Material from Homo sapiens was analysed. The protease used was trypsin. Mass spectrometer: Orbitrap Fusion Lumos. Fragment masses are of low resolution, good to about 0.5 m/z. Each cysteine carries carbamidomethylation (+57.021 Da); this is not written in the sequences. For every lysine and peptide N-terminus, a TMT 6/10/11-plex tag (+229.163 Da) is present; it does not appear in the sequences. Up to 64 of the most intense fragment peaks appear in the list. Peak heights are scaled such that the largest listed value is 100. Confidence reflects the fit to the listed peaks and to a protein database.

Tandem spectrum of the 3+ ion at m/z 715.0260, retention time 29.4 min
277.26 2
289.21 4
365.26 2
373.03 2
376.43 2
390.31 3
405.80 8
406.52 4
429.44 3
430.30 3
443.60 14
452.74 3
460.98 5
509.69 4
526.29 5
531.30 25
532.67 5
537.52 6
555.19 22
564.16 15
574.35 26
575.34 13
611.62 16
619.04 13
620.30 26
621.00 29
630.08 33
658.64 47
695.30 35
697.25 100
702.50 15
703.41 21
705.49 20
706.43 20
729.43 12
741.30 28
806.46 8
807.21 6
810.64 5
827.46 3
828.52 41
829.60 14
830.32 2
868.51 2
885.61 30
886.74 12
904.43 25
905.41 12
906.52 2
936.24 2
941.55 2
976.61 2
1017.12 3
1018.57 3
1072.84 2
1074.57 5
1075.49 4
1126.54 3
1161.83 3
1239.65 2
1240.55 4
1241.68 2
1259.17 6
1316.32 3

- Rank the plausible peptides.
  - TSLPTVGPSGLYS[Phospho]PSTNR (confidence 0.98)

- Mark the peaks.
    289.21 y2
  452.74 y7^2
  526.29 b9-18^2
  531.30 b3
  564.16 b10^2
  574.35 y5
  575.34 y5 isotope
  611.62 b11-18^2
  620.30 b11^2
  630.08 y11^2
  658.64 y12^2
  729.43 b5
  741.30 y6
  806.46 y7-98
  828.52 b6
  829.60 b6 isotope
  885.61 b7
  886.74 b7 isotope
  904.43 y7
  905.41 y7 isotope
  1074.57 y9
  1075.49 y9 isotope
  1126.54 b10
  1239.65 b11
  1240.55 y11-18
  1241.68 y11-18 isotope

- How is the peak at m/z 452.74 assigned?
  The ion y7^2 accounts for m/z 452.74: the last 7 residues (YSPSTNR), charge 2+.

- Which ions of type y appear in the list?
  y2, y5, y6, y7, y9, y11 and y12.

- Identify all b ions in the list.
  b3, b5, b6, b7, b10 and b11.

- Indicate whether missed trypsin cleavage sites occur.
  There are none.